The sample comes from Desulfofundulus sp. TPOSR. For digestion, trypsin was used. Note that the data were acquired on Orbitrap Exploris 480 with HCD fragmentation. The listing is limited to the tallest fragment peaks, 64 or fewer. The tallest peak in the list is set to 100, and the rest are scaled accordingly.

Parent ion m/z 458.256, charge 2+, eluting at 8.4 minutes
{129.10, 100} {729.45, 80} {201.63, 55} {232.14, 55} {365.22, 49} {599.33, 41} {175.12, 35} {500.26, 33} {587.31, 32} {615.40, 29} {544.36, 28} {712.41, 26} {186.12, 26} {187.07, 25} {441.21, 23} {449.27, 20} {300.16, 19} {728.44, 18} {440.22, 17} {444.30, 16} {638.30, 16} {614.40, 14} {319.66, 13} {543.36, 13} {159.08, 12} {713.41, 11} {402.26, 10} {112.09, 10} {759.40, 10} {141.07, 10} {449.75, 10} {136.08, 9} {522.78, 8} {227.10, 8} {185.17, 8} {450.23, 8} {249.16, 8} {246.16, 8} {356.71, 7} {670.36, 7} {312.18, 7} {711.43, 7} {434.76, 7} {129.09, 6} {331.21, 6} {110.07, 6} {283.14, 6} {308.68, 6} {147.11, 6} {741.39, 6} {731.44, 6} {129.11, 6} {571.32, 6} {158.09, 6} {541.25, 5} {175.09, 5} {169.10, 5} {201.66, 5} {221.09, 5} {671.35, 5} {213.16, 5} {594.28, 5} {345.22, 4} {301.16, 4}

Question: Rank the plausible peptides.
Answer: GELVDRAR - firm, 98%

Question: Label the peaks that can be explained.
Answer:
y1	175.12
y2	246.16
y3	402.26
y5^2+	308.68
y6	729.45
y6^2+	365.22
b2	187.07
b3	300.16
b6	670.36
b7	741.39
y1-NH3	158.09
y4-NH3	500.26
y5-NH3	599.33
y6-H2O	711.43
y6-NH3	712.41
y6-NH3^2+	356.71
a2	159.08
immonium R-NH3	112.09
immonium R	129.11

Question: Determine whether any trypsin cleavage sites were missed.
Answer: Count: 1. Location: after R6.

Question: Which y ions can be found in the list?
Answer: y1, y2, y3, y5 and y6.